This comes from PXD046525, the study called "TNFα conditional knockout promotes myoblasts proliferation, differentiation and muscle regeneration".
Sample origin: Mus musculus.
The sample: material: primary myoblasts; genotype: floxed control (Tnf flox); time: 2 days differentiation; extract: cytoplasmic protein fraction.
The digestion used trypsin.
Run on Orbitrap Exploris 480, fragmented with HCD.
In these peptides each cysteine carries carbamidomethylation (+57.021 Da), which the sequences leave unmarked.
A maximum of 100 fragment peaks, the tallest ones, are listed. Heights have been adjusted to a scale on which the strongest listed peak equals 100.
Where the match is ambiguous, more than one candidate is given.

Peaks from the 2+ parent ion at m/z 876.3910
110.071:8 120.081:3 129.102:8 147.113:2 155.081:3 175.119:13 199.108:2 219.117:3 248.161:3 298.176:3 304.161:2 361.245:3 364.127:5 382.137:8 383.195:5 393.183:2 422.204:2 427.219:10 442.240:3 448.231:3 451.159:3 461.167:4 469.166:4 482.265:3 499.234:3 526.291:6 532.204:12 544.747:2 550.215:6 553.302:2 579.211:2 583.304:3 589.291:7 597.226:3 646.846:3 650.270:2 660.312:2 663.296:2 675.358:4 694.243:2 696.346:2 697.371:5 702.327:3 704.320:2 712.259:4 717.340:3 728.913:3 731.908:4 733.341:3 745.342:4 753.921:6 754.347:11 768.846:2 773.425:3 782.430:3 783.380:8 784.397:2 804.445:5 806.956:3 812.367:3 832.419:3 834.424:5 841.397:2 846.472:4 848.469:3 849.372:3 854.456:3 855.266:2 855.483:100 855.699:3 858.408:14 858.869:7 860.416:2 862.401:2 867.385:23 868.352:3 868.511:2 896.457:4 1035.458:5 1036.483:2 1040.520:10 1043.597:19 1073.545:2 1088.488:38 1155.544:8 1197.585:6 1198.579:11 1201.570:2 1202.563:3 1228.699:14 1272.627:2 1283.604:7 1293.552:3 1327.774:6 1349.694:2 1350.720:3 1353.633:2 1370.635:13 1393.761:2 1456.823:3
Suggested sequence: EDHSQDGSLSTFSWR, very likely, 90%
Calculated monoisotopic mass: 1750.7547 Da | Precursor mass error: +7.3 ppm | Intensity explained: 25% | Backbone bonds with an ion: 10 of 14 | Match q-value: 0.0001 | Organism: Mus musculus
Annotated peaks: 175.119 -> y1 +R, 448.231 -> y3 +SW, 696.346 -> y5 +TF, 783.380 -> y6 +S, 896.457 -> y7 +L, 1040.520 -> y9 +GS, 1155.544 -> y10 +D, 1283.604 -> y11 +Q, 1370.635 -> y12 +S, 754.347 -> y13²⁺ +H, 382.137 -> b3 +EDH, 469.166 -> b4 +S, 597.226 -> b5 +Q, 712.259 -> b6 +D, 745.342 -> y13-H2O²⁺, 364.127 -> b3-H2O, 451.159 -> b4-H2O, 579.211 -> b5-H2O, 694.243 -> b6-H2O, 867.385 -> prec-H2O²⁺, 110.071 -> immonium H, 120.081 -> immonium F